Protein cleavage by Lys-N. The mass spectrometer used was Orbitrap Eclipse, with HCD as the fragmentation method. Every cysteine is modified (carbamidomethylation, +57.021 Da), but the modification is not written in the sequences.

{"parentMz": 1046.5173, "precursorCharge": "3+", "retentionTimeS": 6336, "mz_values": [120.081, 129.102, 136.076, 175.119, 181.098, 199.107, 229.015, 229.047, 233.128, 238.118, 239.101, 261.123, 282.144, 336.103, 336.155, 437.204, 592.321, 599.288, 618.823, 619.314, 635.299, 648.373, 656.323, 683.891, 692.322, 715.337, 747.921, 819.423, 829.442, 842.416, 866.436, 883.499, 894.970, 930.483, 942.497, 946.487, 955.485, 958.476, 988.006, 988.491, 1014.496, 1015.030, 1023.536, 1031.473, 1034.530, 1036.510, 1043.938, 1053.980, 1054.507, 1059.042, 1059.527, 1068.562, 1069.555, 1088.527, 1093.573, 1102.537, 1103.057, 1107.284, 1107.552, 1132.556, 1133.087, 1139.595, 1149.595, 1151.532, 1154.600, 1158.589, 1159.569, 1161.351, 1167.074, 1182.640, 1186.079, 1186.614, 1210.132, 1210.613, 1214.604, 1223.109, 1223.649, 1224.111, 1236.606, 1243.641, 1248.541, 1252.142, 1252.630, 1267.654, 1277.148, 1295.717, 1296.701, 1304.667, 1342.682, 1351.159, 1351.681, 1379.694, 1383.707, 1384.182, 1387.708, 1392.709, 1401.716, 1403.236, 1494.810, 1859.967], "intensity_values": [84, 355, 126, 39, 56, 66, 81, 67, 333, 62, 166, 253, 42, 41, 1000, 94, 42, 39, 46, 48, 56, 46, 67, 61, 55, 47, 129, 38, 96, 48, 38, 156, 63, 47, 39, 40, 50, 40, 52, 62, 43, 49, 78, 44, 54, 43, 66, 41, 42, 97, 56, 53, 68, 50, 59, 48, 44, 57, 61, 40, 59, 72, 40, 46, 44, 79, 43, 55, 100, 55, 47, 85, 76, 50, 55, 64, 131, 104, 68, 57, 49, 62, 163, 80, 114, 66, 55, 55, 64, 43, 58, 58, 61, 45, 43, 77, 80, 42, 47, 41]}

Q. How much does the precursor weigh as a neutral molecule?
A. 3136.530 Da, which is the difference m/z − 1.00728 multiplied by 3.

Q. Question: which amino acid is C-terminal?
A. That is glycine (G).

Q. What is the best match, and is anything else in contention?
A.
#1 KVPSRVTN(+0.98)GELLAQYMADAASELGPTTPYG (confidence 0.95)

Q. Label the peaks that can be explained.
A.
m/z 136.076: imm(Y)
m/z 239.101: y2
m/z 336.155: y3
m/z 437.204: y4
m/z 635.299: y6
m/z 648.373: b12++
m/z 683.891: b13++
m/z 692.322: y7
m/z 747.921: b14++
m/z 829.442: b15++
m/z 883.499: b8
m/z 894.970: b16++
m/z 930.483: b17++
m/z 988.006: b18++
m/z 1014.496: b19-H2O++
m/z 1023.536: b19++
m/z 1059.042: b20++
m/z 1069.555: b10
m/z 1102.537: b21++
m/z 1167.074: b22++
m/z 1182.640: b11
m/z 1214.604: b23-H2O++
m/z 1252.142: b24++
m/z 1295.717: b12
m/z 1342.682: b26-NH3++
m/z 1351.159: b26++
m/z 1392.709: b27-H2O++
m/z 1401.716: b27++
m/z 1494.810: b14
m/z 1859.967: b17

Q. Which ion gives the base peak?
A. The annotation at m/z 336.155 is y3, which stands for the last 3 residues (PYG), charge 1+.